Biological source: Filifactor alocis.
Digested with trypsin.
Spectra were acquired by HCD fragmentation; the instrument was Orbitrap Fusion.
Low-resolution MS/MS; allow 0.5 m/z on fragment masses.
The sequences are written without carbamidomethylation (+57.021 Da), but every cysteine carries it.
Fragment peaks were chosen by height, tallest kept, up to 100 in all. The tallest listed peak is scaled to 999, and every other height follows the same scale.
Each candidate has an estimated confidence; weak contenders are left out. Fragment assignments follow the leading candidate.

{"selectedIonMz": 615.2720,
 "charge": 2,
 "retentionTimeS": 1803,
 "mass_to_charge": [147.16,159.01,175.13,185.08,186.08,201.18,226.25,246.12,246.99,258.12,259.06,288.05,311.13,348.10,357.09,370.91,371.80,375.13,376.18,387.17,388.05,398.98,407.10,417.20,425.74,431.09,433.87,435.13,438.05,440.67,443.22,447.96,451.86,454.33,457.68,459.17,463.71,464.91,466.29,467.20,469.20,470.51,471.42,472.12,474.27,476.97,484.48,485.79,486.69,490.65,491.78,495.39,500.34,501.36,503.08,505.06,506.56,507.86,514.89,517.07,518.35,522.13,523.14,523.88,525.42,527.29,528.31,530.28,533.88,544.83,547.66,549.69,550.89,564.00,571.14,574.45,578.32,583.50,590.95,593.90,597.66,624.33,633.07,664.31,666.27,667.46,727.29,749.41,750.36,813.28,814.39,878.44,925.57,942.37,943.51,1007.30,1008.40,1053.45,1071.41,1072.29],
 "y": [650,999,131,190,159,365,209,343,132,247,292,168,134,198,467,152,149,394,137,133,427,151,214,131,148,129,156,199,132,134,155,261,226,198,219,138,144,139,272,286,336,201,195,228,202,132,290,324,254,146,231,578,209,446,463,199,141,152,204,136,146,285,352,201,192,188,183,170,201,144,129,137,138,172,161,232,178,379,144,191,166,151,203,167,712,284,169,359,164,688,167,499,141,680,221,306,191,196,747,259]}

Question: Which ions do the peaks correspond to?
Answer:
y1	147.16
y2	246.12
y3	375.13
y4	503.08
y5	666.27
y6	813.28
y6++	407.10
y7	942.37
y8	1071.41
b2	159.01
b3	288.05
b4	417.20
b6	727.29
y3 isotope	376.18
y5 isotope	667.46
y6 isotope	814.39
y7 isotope	943.51
y8 isotope	1072.29

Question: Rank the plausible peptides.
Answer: SAEEM[+15.9949]YQEVK [confident, 99%]

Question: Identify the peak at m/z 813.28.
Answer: The identity of the m/z 813.28 peak is y6: the last 6 residues (MYQEVK), charge 1+.

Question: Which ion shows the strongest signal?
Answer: The m/z 159.01 peak is b2, meaning the first 2 residues (SA), charge 1+.